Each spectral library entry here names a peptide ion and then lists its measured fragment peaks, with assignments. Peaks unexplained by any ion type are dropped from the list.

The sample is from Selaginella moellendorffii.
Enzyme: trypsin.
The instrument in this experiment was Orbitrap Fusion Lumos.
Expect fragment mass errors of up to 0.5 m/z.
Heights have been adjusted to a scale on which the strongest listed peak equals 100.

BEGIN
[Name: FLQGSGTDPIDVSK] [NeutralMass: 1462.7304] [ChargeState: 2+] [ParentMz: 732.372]
#m/z,Relative,Annotation
723.69,100.0,precursor-H2O++
1075.72,76.2,y11+
602.59,68.7,y12++
931.67,42.8,y9+
658.54,34.5,y6+
1076.76,25.9,y11+ iso1
806.65,21.8,b8+
1018.79,20.1,y10+
773.60,19.0,y7+
1230.89,17.8,b12+
932.66,14.8,y9+ iso1
874.76,14.2,y8+
1016.80,11.7,b10+
1203.82,10.8,y12+
1213.77,9.7,b12-NH3+
1131.67,9.4,b11+
1019.75,9.4,y10+ iso1
448.42,9.1,y4+
533.46,8.3,b5+
389.37,8.1,b3+
914.59,8.1,y9-NH3+
END
Chance of being right: 99%

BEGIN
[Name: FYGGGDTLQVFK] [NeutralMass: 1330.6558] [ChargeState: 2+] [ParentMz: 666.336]
#m/z,Relative,Annotation
1021.76,100.0,y10+
657.67,95.9,precursor-H2O++
1022.75,41.5,y10+ iso1
283.26,16.3,a2+
964.80,12.6,y9+
634.61,10.9,y5+
811.57,8.9,b8+
907.71,8.3,y8+
311.28,8.2,b2+
597.65,7.7,b6+
1185.83,7.4,b11+
698.48,6.8,b7+
END
Chance of being right: 99%